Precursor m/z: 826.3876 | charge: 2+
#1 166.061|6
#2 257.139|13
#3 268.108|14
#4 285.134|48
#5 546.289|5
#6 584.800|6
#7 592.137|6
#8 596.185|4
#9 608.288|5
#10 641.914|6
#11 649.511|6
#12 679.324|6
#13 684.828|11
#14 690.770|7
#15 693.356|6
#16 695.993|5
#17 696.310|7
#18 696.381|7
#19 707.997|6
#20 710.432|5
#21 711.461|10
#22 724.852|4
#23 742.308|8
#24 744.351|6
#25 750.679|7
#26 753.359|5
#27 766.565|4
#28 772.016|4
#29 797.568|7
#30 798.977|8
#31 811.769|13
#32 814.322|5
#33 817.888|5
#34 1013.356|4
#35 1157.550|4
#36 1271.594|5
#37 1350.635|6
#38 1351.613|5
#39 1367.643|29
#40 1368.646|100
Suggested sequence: FHPNSNYLATGSTDK
Certainty: about even, 60%
Runners-up: something unlisted [about even, 40%]
Observed mass: 1650.761 Da
Identified fragments: 257.139 -> a2, 285.134 -> b2, 608.288 -> y6, 679.324 -> y7, 744.351 -> y14-NH3 2+, 817.888 -> prec-NH3 2+, 1271.594 -> b12-H2O, 1350.635 -> y13-NH3, 1367.643 -> y13

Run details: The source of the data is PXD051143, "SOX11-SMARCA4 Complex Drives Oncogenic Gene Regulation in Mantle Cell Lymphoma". Species of origin: Homo sapiens. Sample conditions: strain: JVM2; material: nuclear protein extract; genotype: BioID2-SOX11 fusion; treatment: doxycycline 0.1 ug/mL and biotin 50 uM; time: 24 h; extract: streptavidin pull-down of biotinylated proteins. Proteolysis was carried out with trypsin. The instrument in this experiment was Orbitrap Fusion Lumos; ions were fragmented by HCD.